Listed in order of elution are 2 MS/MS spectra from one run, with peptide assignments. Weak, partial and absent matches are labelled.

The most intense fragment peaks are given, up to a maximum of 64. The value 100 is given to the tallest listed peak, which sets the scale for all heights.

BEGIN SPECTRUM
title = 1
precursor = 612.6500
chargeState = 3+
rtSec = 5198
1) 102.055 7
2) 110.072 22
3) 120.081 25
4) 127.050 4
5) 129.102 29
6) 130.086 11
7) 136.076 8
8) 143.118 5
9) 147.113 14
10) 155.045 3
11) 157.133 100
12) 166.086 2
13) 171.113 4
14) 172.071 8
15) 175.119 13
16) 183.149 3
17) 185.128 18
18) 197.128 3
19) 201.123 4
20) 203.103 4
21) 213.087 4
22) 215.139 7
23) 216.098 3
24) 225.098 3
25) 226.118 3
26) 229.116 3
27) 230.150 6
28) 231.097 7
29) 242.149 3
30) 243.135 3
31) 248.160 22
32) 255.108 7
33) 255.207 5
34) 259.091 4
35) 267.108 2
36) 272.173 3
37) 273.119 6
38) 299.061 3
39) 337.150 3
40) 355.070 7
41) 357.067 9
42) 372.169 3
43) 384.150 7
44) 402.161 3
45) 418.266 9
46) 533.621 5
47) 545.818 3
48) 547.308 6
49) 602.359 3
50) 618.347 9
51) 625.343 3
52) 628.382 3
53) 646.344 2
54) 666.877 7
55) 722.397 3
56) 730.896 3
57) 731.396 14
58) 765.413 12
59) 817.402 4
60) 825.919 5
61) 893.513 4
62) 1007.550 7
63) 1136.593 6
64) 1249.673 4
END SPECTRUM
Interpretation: AIGN[Deamidated]TELENKFAEGITK (0.70); AIGNTELENKFAEGITK via the M+1 peak (0.30)
Deamidation and a 13C precursor both add about 1 Da.
Source protein: Exosome RNA helicase MTR4 (MTREX, P42285)
Observed mass: 1834.928 Da
Explained peaks, taking the likeliest candidate:
147.113 y1
248.160 y2
418.266 y4
547.308 y5
618.347 y6
765.413 y7
893.513 y8
1007.550 y9
1136.593 y10
1249.673 y11
625.343 y11++
185.128 b2
242.149 b3
129.102 y1-H2O
130.086 y1-NH3
230.150 y2-H2O
201.123 y4-NH3++
817.402 y15-H2O++
157.133 a2
143.118 int. IG-CO
171.113 int. IG
197.128 int. IT-H2O
203.103 int. TE-CO
213.087 int. TE-H2O
215.139 int. IT
231.097 int. TE
243.135 int. EL
102.055 immonium E
120.081 immonium F

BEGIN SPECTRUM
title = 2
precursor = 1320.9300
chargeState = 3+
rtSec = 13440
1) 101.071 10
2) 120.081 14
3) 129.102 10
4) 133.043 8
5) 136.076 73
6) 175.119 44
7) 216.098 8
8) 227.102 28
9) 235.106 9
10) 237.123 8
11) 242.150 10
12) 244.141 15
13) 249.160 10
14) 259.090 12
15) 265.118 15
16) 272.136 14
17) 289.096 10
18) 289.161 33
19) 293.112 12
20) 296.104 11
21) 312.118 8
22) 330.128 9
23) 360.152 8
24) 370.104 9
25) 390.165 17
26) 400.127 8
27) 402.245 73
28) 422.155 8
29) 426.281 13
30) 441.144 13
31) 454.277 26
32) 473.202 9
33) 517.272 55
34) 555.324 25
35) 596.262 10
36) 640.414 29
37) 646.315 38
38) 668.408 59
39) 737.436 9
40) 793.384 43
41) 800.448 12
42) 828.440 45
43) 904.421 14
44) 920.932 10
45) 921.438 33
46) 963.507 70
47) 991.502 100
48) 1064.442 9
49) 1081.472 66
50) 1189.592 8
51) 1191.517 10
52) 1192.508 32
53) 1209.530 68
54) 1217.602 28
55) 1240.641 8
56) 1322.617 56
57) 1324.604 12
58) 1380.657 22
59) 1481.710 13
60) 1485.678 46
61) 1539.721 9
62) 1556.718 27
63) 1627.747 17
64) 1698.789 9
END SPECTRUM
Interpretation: RSPLTIC[Carbamidomethyl]YPEYTGSNTYEEAAAYIQC[Carbamidomethyl]QFEDLNR via the M+1 peak (0.50); RSPLTIC[Carbamidomethyl]YPEYTGSN[Deamidated]TYEEAAAYIQC[Carbamidomethyl]QFEDLNR (0.35)
Deamidation and a 13C precursor both add about 1 Da.
Source protein: Guanine nucleotide-binding protein G(i) subunit alpha-3 (GNAI3, P08754)
Observed mass: 3959.768 Da (M+1 peak)
Explained peaks, taking the likeliest candidate:
175.119 y1
289.161 y2
402.245 y3
517.272 y4
646.315 y5
793.384 y6
921.438 y7
1081.472 y8
1209.530 y9
1322.617 y10
1485.678 y11
1556.718 y12
1627.747 y13
1698.789 y14
244.141 b2
454.277 b4
555.324 b5
668.408 b6
828.440 b7
991.502 b8
1217.602 b10
1380.657 b11
1481.710 b12
920.932 b16++
272.136 y2-NH3
904.421 y7-NH3
1064.442 y8-NH3
1191.517 y9-H2O
1192.508 y9-NH3
596.262 y9-H2O++
426.281 a4
640.414 a6
800.448 a7
963.507 a8
216.098 int. NT
227.102 int. PE
235.106 int. AY
237.123 int. YT-CO
242.150 int. IQ
259.090 int. EE
265.118 int. YT
289.096 int. QC[Carbamidomethyl]
293.112 int. EY
312.118 int. EEA-H2O
330.128 int. EEA
360.152 int. TGSN
390.165 int. YPE
422.155 int. YEE
101.071 immonium Q
120.081 immonium F
133.043 immonium C(cam)
136.076 immonium Y

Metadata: The sample derives from Homo sapiens. The sample: material: peripheral blood mononuclear cells; treatment: untreated control; extract: nuclear proteins; method: Q Exactive LC-MS/MS. Proteins were proteolysed with trypsin. Note that fragmentation was by HCD.